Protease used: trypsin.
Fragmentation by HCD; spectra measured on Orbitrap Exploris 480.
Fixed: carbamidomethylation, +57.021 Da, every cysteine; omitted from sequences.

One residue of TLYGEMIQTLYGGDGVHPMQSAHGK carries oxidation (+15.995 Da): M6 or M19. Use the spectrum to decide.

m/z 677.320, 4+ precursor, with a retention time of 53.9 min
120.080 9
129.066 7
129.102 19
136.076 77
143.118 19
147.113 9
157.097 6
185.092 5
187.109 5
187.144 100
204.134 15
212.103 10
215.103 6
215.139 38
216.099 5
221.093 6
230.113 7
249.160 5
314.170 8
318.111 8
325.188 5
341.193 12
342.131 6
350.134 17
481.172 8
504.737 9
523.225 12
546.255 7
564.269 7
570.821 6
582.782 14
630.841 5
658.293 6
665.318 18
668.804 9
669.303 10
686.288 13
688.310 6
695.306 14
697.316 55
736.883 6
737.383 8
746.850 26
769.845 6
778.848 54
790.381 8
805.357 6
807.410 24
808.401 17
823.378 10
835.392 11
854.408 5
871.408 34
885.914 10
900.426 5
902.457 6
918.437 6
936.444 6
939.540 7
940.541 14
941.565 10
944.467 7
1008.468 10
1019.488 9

y14(2+) at 697.316, y15(2+) at 778.848 and y8 at 871.408 can be explained by M19 but not by M6. With the modification at M19, the peptide reads TLYGEMIQTLYGGDGVHPM(ox)QSAHGK.

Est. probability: 0.99
Assignments:
147.113 → y1
204.134 → y2
341.193 → y3
871.408 → y8
1008.468 → y9
504.737 → y9(2+)
582.782 → y11(2+)
668.804 → y13(2+)
697.316 → y14(2+)
778.848 → y15(2+)
835.392 → y16(2+)
885.914 → y17(2+)
215.139 → b2
564.269 → b5
695.306 → b6
936.444 → b8
918.437 → b17(2+)
129.102 → y1-H2O
187.109 → y2-NH3
807.410 → y8-CH4SO
944.467 → y9-CH4SO
665.318 → y14-CH4SO(2+)
688.310 → y14-H2O(2+)
746.850 → y15-CH4SO(2+)
769.845 → y15-H2O(2+)
546.255 → b5-H2O
790.381 → b7-H2O
1019.488 → b9-H2O
187.144 → a2
157.097 → internal-GV
212.103 → internal-QT-H2O
216.099 → internal-QS
221.093 → internal-YG
230.113 → internal-QT
318.111 → internal-GEM
350.134 → internal-YGE
481.172 → internal-YGEM
136.076 → immonium Y
669.303 → y13(2+) 13C